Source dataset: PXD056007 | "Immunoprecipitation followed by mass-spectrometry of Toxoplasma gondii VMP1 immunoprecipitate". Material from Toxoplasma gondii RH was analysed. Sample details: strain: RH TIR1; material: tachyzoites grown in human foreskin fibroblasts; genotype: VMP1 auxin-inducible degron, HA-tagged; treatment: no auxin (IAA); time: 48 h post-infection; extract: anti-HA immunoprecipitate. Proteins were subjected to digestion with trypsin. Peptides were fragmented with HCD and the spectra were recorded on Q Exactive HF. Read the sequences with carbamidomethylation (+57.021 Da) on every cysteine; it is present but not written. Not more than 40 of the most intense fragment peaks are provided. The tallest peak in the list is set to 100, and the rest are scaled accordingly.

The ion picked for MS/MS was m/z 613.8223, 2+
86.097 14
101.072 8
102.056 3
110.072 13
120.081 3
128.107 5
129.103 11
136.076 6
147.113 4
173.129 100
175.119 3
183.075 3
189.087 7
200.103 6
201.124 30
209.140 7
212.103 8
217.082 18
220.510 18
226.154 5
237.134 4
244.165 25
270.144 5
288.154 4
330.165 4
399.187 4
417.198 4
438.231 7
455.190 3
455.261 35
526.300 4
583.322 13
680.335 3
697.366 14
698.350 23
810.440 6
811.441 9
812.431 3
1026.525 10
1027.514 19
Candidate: TVSEINGAPNPK
Posterior probability: 99%
PTMs: none | Molecular formula: C52H87N15O19 | Monoisotopic mass: 1225.6303 Da | Explained intensity: 71% | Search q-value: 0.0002 | Precursor neutral mass: 1225.630 Da | Order not shown by the fragments: T1-V2, P9-N10
Peak assignments:
y1: 147.113
y2: 244.165
y4: 455.261
y5: 526.300
y6: 583.322
y7: 697.366
y8: 810.440
y10: 1026.525
b2: 201.124
b3: 288.154
b4: 417.198
y1-18: 129.103
y2-18: 226.154
y4-17: 438.231
y7-17: 680.335
b3-18: 270.144
b4-18: 399.187
a2: 173.129
int. SE-28: 189.087
int. PN: 212.103
int. SE: 217.082
int. SEI: 330.165
immonium L/I: 86.097
immonium E: 102.056